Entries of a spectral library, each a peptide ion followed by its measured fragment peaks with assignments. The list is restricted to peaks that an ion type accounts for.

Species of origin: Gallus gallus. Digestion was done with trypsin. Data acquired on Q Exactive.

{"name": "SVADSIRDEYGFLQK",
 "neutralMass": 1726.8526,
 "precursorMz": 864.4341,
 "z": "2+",
 "ms2": [[120.081,76,"F immonium"],[130.084,26,"y1-NH3"],[136.076,23,"Y immonium"],[147.112,61,"y1"],[187.104,42,"b2"],[201.123,18,"SI internal"],[240.134,22,"b3-H2O"],[242.148,15,"LQ internal"],[258.146,76,"b3"],[275.171,29,"y2"],[388.255,23,"y3"],[678.352,30,"y11++"],[771.379,17,"y13++"],[855.921,48,"precursor-NH3++"],[973.462,25,"b9"],[1136.517,19,"b10"],[1193.548,72,"b11"],[1312.621,39,"a12"],[1340.613,100,"b12"],[1425.699,78,"a13"],[1453.699,82,"b13"],[1581.750,42,"b14"]]}
ID confidence: firm

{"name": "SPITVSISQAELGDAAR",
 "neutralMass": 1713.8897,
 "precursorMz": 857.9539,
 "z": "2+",
 "ms2": [[102.054,9,"E immonium"],[157.097,16,"a2"],[175.119,19,"y1"],[211.143,17,"PI internal"],[258.110,10,"DAA internal"],[298.177,18,"b3"],[317.193,26,"y3"],[381.214,43,"b4-H2O"],[399.225,24,"b4"],[480.282,24,"b5-H2O"],[498.293,11,"b5"],[567.315,12,"b6-H2O"],[602.328,16,"y6"],[731.373,11,"y7"],[802.409,21,"y8"],[930.469,14,"y9"],[1017.496,77,"y10"],[1130.580,32,"y11"],[1217.611,100,"y12"],[1316.682,39,"y13"],[1417.727,43,"y14"]]}
ID confidence: firm

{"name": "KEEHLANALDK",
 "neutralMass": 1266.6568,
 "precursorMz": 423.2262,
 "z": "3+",
 "ms2": [[102.057,15,"E immonium"],[110.072,89,"H immonium"],[130.085,64,"y1-NH3"],[147.112,73,"y1"],[257.125,35,"ANA internal"],[262.139,58,"y2"],[375.224,21,"y3"],[403.195,40,"b7-NH3++"],[411.709,23,"b7++"],[438.714,16,"b8-NH3++"],[446.256,19,"y4"],[507.218,44,"b4-NH3"],[524.247,77,"b4"],[560.300,34,"y5"],[631.341,100,"y6"],[744.426,21,"y7"]]}
ID confidence: firm

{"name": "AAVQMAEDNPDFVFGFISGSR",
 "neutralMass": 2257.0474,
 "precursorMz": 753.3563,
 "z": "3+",
 "ms2": [[104.053,7,"M immonium"],[120.081,100,"F immonium"],[175.117,16,"y1"],[242.150,9,"b3"],[319.172,8,"y3"],[360.154,6,"PDF internal"],[370.209,5,"b4"],[406.202,18,"y4"],[501.248,8,"b5"],[519.284,15,"y5"],[666.359,12,"y6"],[723.379,49,"y7"],[870.447,63,"y8"],[930.393,8,"b9"],[969.510,15,"y9"],[1116.584,9,"y10"],[1142.469,6,"b11"]]}
ID confidence: firm